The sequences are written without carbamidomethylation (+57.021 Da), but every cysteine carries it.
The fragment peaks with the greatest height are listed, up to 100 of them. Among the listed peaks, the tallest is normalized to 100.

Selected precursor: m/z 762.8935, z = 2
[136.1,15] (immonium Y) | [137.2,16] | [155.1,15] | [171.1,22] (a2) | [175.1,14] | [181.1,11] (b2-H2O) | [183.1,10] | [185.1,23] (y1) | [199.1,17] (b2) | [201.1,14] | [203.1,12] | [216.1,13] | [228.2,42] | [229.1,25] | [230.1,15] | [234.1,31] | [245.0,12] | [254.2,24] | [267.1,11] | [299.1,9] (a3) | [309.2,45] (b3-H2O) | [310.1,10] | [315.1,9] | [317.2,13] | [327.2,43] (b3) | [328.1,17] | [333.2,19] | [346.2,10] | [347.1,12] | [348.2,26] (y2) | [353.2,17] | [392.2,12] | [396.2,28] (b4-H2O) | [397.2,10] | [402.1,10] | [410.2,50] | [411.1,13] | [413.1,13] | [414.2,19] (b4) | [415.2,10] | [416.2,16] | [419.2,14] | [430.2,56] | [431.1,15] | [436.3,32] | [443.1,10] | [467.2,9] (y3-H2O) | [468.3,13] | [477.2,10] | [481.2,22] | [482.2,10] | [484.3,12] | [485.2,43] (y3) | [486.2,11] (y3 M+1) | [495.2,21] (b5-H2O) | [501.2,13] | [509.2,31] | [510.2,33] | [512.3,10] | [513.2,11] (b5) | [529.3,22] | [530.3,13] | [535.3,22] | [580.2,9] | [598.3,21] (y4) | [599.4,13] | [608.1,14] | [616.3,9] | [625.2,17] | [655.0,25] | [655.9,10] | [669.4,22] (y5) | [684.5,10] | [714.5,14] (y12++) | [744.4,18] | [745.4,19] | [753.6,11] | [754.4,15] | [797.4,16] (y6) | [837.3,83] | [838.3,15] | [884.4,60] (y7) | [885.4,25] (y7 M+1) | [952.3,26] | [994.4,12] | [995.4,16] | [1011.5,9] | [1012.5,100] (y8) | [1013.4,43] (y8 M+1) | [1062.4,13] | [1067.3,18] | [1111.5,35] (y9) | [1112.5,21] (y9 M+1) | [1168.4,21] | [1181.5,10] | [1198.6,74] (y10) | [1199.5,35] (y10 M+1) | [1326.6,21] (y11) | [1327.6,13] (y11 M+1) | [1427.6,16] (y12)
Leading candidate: PTQSVQSQALHYR(+10.01) - 99%
Mods: a heavy SILAC label on R13; Formula: C59[13C]6H103N17[15N]4O21; Calculated mass: 1523.7720 Da; Precursor error: +0.3 ppm; Matched intensity: 41%; Bond coverage: 12 of 12; From protein: Serine/threonine-protein kinase TAO3 (TAOK3, Q9H2K8); Precursor neutral mass: 1523.772 Da

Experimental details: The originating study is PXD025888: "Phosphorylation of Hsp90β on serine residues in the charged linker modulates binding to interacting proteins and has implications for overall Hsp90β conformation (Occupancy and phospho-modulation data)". The material is from Homo sapiens. These spectra were measured on Orbitrap Fusion. Fragment m/z values are accurate only to about 0.5.